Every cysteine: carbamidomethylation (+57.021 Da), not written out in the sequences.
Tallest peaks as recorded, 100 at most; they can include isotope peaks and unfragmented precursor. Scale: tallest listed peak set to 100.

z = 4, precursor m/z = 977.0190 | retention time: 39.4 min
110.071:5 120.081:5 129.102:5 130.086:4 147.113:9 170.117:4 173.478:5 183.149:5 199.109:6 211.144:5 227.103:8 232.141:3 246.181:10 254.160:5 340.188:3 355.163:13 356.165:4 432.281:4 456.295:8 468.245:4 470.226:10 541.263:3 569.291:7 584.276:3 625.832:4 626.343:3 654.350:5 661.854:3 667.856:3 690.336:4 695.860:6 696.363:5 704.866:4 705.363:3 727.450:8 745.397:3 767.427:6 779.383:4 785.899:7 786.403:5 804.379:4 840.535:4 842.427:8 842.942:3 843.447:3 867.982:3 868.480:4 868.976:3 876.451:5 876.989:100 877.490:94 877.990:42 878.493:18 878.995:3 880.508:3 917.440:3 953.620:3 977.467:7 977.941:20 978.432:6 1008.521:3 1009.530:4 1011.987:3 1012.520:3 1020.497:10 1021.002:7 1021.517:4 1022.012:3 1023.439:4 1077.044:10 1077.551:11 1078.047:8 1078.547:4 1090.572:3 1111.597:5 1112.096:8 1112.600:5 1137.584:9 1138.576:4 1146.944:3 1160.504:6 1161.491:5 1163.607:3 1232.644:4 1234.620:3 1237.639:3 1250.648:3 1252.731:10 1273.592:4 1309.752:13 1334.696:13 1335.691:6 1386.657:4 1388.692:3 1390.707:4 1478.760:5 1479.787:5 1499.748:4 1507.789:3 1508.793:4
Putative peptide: IPEQSVLLLHACAHNPTGVDPRPEQWK(hib)EIASVVK, 35% or anything else, 65%
Fragment ions:
147.11 → y1
246.18 → y2
432.28 → y4
876.99 → y14++
1111.60 → y19++
211.14 → b2
340.19 → b3
468.25 → b4
654.35 → b6
767.43 → b7
880.51 → b8
842.43 → b15++
1077.04 → b20++
129.10 → y1-H2O
130.09 → y1-NH3
867.98 → y14-H2O++
868.48 → y14-NH3++
183.15 → a2
355.16 → int. PEQ
470.23 → int. PTGVD
541.26 → int. PEQSV
110.07 → immonium H
356.17 → int. PEQ iso1
868.98 → y14-NH3++ iso1
877.49 → y14++ iso1
877.99 → y14++ iso2
878.49 → y14++ iso3
1077.55 → b20++ iso1
1078.05 → b20++ iso2
1078.55 → b20++ iso3
1112.10 → y19++ iso1
1112.60 → y19++ iso2

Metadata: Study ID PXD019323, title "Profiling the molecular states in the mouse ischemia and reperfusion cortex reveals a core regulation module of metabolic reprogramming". Organism of origin: Mus musculus. The study examines how lactate accumulating during the ischemia stage of ischemic stroke affects brain injury through protein lysine lactylation. Label-free proteome and lactylproteome profiling compared mouse ischemic cortex from sham mice, mice after 6 h ischemia, and mice after 1.5 h ischemia plus 24 h reperfusion, with three replicates per group. The protease used was trypsin. MS/MS on Q Exactive Plus, fragmentation by HCD.